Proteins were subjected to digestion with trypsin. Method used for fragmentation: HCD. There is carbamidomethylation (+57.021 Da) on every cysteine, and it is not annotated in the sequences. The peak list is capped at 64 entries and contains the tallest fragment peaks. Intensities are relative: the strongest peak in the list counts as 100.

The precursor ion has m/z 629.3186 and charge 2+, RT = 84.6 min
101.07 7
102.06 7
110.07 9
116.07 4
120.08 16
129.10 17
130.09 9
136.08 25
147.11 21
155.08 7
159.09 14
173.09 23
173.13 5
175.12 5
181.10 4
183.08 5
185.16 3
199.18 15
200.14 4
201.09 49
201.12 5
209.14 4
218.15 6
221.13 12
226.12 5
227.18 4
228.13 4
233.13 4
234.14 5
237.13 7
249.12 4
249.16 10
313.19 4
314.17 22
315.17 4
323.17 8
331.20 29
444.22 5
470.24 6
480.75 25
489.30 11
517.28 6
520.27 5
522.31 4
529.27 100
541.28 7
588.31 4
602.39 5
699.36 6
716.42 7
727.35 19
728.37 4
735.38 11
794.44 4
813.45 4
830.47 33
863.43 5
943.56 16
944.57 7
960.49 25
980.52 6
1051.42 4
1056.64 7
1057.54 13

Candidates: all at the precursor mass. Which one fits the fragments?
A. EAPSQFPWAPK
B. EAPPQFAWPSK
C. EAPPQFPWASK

The answer is B. Ion matches (b and y): 6 for A, 12 for B and 10 for C.

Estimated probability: 99%
Fragment ions: 529.27 y9(2+), 201.09 b2, 331.20 y3, 960.49 y8, 480.75 y8(2+), 173.09 a2, 314.17 y3-NH3, 147.11 y1, 727.35 int. PPQFAW, 129.10 y1-H2O, 120.08 imm(F), 159.09 imm(W), 1057.54 y9, 735.38 y6, 130.09 y1-NH3, 323.17 int. PPQ, 541.28 int. PPQFA, 101.07 imm(Q), 102.06 a1, 517.28 y4, 470.24 int. PPQF, 520.27 y9-H2O(2+), 226.12 int. PQ, 444.22 int. PQFA, 863.43 y7, 234.14 y2, 183.08 b2-H2O, 313.19 y3-H2O, 588.31 y5